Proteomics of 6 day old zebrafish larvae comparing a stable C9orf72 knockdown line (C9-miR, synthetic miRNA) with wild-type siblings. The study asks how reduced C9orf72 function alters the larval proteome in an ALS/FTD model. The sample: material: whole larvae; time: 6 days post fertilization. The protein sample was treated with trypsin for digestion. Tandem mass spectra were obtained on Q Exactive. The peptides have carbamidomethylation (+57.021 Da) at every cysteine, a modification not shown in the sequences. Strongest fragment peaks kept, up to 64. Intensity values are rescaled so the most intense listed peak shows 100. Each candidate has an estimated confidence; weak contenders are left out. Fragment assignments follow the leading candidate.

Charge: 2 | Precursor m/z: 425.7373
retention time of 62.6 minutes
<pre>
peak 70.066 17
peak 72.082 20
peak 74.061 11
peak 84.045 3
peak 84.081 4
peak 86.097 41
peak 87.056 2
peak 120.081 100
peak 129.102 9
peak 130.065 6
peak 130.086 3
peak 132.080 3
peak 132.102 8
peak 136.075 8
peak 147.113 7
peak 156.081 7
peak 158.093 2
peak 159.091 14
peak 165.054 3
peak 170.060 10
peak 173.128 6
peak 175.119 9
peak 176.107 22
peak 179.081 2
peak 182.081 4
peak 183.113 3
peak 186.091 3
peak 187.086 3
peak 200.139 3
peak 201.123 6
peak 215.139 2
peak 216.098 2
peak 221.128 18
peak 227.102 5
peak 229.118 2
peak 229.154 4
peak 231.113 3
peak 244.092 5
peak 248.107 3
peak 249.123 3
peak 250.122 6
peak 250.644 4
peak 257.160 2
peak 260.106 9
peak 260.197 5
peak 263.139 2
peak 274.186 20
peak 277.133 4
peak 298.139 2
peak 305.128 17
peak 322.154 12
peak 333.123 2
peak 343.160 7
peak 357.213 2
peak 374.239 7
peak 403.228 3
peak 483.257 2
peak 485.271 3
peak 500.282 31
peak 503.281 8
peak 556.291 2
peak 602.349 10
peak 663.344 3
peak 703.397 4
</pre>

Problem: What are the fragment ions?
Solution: y1+ +K at 147.113 | y2+ +L at 260.197 | y3+ +N at 374.239 | y4+ +E at 503.281 | y5+ +V at 602.349 | y6+ +T at 703.397 | b2+ +FT at 249.123 | y1-H2O+ at 129.102 | y1-NH3+ at 130.086 | y3-NH3+ at 357.213 | y4-H2O+ at 485.271 | b2-H2O+ at 231.113 | a2+ at 221.128 | internal TV-CO at 173.128 | internal TV-H2O at 183.113 | internal TV at 201.123 | internal EN-CO at 216.098 | internal VE at 229.118 | internal EN at 244.092 | internal VEN at 343.160 | imm V at 72.082 | imm T at 74.061 | imm E-H2O at 84.045 | imm K-NH3 at 84.081 | imm L/I at 86.097 | imm N at 87.056 | imm F at 120.081

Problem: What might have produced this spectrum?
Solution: FTVENLK
Probability correct: 0.99
Close rivals: none close

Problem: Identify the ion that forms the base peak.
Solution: The peak at m/z 120.081 is the ion imm F, which here means the immonium ion of phenylalanine.

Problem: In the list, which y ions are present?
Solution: y1, y2, y3, y4, y5 and y6.

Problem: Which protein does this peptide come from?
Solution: Titin isoform X1 (ttn.1, A0AC58GHJ4), residues 17242 to 17248.

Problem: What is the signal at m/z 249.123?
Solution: m/z 249.123 is assigned as b2+, that is, the first 2 residues (FT), charge 1+.